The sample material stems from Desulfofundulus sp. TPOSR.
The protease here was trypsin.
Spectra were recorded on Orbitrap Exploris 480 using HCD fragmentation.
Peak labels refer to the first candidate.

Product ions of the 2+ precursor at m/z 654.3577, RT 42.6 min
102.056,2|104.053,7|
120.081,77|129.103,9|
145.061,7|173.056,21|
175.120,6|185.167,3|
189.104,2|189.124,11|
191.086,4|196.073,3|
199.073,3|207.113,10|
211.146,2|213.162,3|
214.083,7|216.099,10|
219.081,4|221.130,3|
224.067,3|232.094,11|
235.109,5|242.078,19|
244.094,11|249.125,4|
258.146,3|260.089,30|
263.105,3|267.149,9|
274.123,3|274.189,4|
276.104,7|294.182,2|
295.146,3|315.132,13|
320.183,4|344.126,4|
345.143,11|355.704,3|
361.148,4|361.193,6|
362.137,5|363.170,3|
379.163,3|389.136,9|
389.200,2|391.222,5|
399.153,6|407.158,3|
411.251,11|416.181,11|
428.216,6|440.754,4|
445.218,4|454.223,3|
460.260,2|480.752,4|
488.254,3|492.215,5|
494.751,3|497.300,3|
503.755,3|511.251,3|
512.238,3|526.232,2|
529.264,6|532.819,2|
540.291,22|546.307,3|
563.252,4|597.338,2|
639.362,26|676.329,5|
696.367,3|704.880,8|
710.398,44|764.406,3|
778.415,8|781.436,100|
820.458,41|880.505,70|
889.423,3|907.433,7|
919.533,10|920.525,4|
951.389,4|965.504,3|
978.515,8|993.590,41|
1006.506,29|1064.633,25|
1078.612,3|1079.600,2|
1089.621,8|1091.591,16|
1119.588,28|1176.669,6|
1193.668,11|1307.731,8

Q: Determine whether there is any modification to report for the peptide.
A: Modifications to report: none.

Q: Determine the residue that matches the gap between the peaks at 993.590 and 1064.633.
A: Gap 71.043: alanine (A), residue mass 71.037.

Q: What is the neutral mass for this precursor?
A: (m/z − 1.00728) × 2 = 1306.701 Da.

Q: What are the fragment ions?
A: {"y1": 175.120, "y2": 274.189, "y3": 411.251, "y4": 540.291, "y5": 639.362, "y6": 710.398, "y6++": 355.704, "y7": 781.436, "y7++": 391.222, "y8": 880.505, "y8++": 440.754, "y9": 993.590, "y9++": 497.300, "y10": 1064.633, "y10++": 532.819, "y11": 1193.668, "y11++": 597.338, "b2": 244.094, "b3": 315.132, "b4": 428.216, "y7-NH3": 764.406, "a2": 216.099, "int. LV-CO": 185.167, "int. LV": 213.162, "imm. E": 102.056}

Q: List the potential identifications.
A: NEALVAAVEHVR (prob. 99%)

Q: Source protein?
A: 2,3-bisphosphoglycerate-independent phosphoglycerate mutase (gpmI, A0A1M6C4R3, Desulfofundulus thermosubterraneus), residues 96 to 107.